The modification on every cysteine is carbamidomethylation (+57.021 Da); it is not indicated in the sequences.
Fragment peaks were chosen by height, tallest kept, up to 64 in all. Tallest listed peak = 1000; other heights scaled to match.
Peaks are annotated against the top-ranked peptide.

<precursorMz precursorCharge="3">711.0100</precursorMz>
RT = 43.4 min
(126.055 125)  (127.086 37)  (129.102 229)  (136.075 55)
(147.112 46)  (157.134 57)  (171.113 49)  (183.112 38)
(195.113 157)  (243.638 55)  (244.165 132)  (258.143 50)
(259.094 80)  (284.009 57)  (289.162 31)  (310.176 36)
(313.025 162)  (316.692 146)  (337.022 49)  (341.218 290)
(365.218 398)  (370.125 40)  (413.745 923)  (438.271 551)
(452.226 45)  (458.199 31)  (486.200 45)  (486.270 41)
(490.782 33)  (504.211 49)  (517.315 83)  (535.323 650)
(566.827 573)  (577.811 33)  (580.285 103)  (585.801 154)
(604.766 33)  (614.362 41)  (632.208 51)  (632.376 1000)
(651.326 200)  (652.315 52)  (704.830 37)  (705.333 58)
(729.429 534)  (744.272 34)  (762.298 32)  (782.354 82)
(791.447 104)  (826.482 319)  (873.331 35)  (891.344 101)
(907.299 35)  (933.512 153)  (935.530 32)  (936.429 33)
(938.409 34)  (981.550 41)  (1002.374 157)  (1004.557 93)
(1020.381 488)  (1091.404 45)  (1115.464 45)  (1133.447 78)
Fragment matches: y1 147.11, y2 244.17, y3 341.22, y4 438.27, y5 535.32, y6 632.38, y6++ 316.69, y7 729.43, y7++ 365.22, y8 826.48, y8++ 413.75, b2 171.11, b3 258.14, b5 504.21, b7 762.30, b8 891.34, b9 1020.38, y1-H2O 129.10, y10-H2O++ 490.78, b5-H2O 486.20, b8-H2O 873.33, b9-H2O 1002.37, b10-H2O 1115.46, precursor-NH3+++ 705.33, int. PP 195.11, int. EE 259.09, int. PPPPP 486.27
Match: LGSMDEEEEIATPPPPPPPK
P(correct): 99%
Modifications: none | Chemical formula: C94H147N21O33S | Backbone bonds with an ion: 14 of 19 | Taxon: Homo sapiens

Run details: Taxon: Homo sapiens. Fragmentation used: HCD.